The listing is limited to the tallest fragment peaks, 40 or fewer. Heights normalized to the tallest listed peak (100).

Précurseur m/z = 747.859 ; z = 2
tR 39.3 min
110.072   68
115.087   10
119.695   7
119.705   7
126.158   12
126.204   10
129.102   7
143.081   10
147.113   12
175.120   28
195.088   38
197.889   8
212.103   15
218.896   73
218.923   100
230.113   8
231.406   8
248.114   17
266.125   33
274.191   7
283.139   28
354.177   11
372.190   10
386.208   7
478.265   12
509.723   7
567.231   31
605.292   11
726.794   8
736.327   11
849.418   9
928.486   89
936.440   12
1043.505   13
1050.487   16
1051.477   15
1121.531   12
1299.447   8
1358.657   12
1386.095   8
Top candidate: HGAWDPTANTTPAR
P(correct): 0.90
Modifications: none
Molecular formula: C64H95N21O21
Explained intensity: 39%
Bonds covered: 5 of 13
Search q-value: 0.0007
From protein: Transcription elongation factor SPT5 (Spt5, Q9V460)
Location: 858-871
Taxon: Drosophila melanogaster
Marked peaks:
110.072,imm H
175.120,y1
195.088,b2
248.114,b3-H2O
266.125,b3
567.231,b5
928.486,y9
1043.505,y10

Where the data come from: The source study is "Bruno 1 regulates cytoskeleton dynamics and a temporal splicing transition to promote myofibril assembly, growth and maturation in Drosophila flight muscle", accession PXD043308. Organism: Drosophila melanogaster. Sample details: material: flight muscle. Cleaved with trypsin. The spectra come from Q Exactive HF, and fragmentation was by HCD.